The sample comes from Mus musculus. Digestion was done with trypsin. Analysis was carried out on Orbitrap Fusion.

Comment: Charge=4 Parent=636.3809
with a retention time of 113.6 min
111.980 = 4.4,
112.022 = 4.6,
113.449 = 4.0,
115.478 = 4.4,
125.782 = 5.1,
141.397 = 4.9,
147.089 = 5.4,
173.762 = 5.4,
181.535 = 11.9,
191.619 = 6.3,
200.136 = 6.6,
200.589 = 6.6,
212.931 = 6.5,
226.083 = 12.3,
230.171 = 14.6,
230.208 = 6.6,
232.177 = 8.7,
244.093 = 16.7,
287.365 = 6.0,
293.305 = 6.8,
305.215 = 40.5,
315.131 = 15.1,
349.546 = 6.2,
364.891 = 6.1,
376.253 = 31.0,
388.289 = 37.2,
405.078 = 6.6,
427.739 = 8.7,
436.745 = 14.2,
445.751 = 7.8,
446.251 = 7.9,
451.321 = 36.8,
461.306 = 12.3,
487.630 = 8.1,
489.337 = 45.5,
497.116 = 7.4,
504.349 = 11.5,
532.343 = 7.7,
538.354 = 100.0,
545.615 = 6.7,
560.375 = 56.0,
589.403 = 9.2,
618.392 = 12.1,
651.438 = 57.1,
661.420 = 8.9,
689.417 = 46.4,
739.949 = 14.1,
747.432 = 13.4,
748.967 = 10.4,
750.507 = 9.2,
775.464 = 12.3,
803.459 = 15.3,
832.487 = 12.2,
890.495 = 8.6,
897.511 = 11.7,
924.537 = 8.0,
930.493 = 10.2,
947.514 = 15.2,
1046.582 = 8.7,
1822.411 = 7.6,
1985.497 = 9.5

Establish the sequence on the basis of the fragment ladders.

Precursor at m/z 636.3809 and 4+, hence neutral mass 2541.494 Da.

y series | from C-terminus | start H2O + H+ (19.018):
y1 451.321: +432.303 = K(+304.21)
y2 538.354: +87.033 = S
y3 651.438: +113.084 = L/I
y4 750.507: +99.069 = V
MH+ - last y ion: 1791.99 = an unread stretch

b series, read from the N-terminus, beginning at a proton (1.007):
b1 376.253: +375.246 = A with the terminal +304.21
b2 489.337: +113.084 = L/I
b3 560.375: +71.038 = A
b4 689.417: +129.042 = E
b5 803.459: +114.042 = N
b6 890.495: +87.036 = S
b7 947.514: +57.019 = G
b8 1046.582: +99.068 = V

From b 1046.582, y 750.507 and the neutral mass: 746.42 = an unread stretch

Reading, N- to C-terminus: (tmtpro)-ALAENSGV(746.42 Da)VLSK(tmtpro) (unresolved stretches are given as masses). L = Leu or Ile.

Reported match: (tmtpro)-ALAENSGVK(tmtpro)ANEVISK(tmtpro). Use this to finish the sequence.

K(tmtpro)ANE weighs 746.425, for the gap of 746.42.
Its calculated mass is 2541.495 Da, and the precursor gives 2541.494.

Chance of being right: 0.99
Peak identities:
226.083  internal EN-H2O
244.093  internal EN
305.215  tag ion
315.131  internal AEN
376.253  b1
451.321  y1
489.337  b2
504.349  internal K(tmtpro)A
538.354  y2
560.375  b3
589.403  internal GVK(tmtpro)
618.392  internal K(tmtpro)AN
651.438  y3
661.420  a4
689.417  b4
739.949  b9++
747.432  internal K(tmtpro)ANE
748.967  y8++
750.507  y4
775.464  b10++
803.459  b5
832.487  b11++
890.495  b6
930.493  b7-NH3
947.514  b7
1046.582  b8